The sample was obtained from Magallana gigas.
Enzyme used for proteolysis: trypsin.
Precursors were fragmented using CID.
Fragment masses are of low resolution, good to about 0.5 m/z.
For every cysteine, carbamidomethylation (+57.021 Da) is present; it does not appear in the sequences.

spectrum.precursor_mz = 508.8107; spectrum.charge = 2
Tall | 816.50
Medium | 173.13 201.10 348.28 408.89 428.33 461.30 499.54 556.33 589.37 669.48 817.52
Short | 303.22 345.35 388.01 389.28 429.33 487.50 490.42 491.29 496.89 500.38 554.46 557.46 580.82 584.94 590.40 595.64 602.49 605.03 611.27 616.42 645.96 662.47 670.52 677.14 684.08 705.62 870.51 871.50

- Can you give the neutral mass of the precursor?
  (m/z − 1.00728) × 2 = 1015.607 Da.

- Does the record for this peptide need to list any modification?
  Modifications to report: none.

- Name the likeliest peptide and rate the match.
  SIFLQPALK
Confidence: 0.99

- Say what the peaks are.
  173.13 is a2, 201.10 is b2, 348.28 is b3, 408.89 is y7^2, 428.33 is y4, 429.33 is y4 iso1, 461.30 is b4, 499.54 is parent-H2O^2, 556.33 is y5, 557.46 is y5 iso1, 589.37 is b5, 590.40 is b5 iso1, 669.48 is y6, 670.52 is y6 iso1, 816.50 is y7, 817.52 is y7 iso1, 870.51 is b8, 871.50 is b8 iso1

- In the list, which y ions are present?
  y4, y5, y6 and y7.

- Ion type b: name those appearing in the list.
  b2, b3, b4, b5 and b8.